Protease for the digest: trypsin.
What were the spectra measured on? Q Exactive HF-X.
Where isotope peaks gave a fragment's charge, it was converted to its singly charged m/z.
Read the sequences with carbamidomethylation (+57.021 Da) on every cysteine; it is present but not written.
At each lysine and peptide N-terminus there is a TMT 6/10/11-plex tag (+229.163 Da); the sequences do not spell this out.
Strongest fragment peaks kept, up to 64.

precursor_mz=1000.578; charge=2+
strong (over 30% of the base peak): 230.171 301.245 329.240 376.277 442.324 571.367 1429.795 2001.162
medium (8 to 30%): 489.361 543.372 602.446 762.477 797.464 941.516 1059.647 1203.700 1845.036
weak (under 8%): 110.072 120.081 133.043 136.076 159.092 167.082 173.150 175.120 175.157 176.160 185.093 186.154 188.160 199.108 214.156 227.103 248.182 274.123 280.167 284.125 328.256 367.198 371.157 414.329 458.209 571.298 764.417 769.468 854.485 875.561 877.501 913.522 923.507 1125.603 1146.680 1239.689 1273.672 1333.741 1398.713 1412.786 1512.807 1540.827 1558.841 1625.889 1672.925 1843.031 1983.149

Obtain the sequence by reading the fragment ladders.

Given a precursor m/z of 1000.578 and a charge of 2+, the neutral mass equals 1999.141 Da.

Reading from the C-terminal end, the y series starts at water plus a proton (19.018):
y1 376.277: +357.259 = K(+229.16)
y2 489.361: +113.084 = L/I
y3 602.446: +113.085 = L/I
y4 762.477: +160.031 = C(+57.02)
y5 875.561: +113.084 = L/I
y7 1059.647: +184.086 = a gap that fits P + S (order open)
y8 1146.680: +87.033 = S
y9 1203.700: +57.020 = G
y11 1429.795: +226.095 = a gap that fits E + P (order open)
y12 1558.841: +129.046 = E
The whole peptide (MH+) lies 441.31 above the last y ion, matching a gap that fits L/I + V, after taking off the terminal +229.16 (order open)

Take a proton (1.007) as the start and read the b series from the N-terminus:
b1 329.240: +328.233 = V with the terminal +229.16
b2 442.324: +113.084 = L/I
b3 571.367: +129.043 = E
b5 797.464: +226.097 = a gap that fits E + P (order open)
b6 854.485: +57.021 = G
b7 941.516: +87.031 = S
b9 1125.603: +184.087 = a gap that fits P + S (order open)
b11 1398.713: +273.110 = a gap that fits C(+57.02) + L/I, or S + W (order open)
Step from the final b ion to the whole peptide (MH+ - H2O): 583.43 = a gap, left open

The steps fix VLE<gap 226.097>GS<gap 184.087>LCLLK, where a mass stands for residues that they leave open. L = Leu or Ile.

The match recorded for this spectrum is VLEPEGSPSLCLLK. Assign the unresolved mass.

226.097: PE, 226.095 by calculation
184.087: PS, 184.085 by calculation
Its calculated mass is 1999.143 Da, and the precursor gives 1999.141.

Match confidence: almost certain
What each peak is: C(cam) immonium 133.043, internal SP-H2O 167.082, internal SP 185.093, internal EP-CO 199.108, internal EP 227.103, cleaved tag 230.171, internal LC 274.123, internal PEG 284.125, a1 301.245, b1 329.240, internal PEGS 371.157, y1 376.277, a2 414.329, b2 442.324, internal PSLC 458.209, y2 489.361, a3 543.372, b3 571.367, y3 602.446, y4 762.477, a5 769.468, b5 797.464, b6 854.485, y5 875.561, a7 913.522, b7-H2O 923.507, b7 941.516, y7 1059.647, b9 1125.603, y8 1146.680, y9 1203.700, b11 1398.713, y11 1429.795, y12-H2O 1540.827, y12 1558.841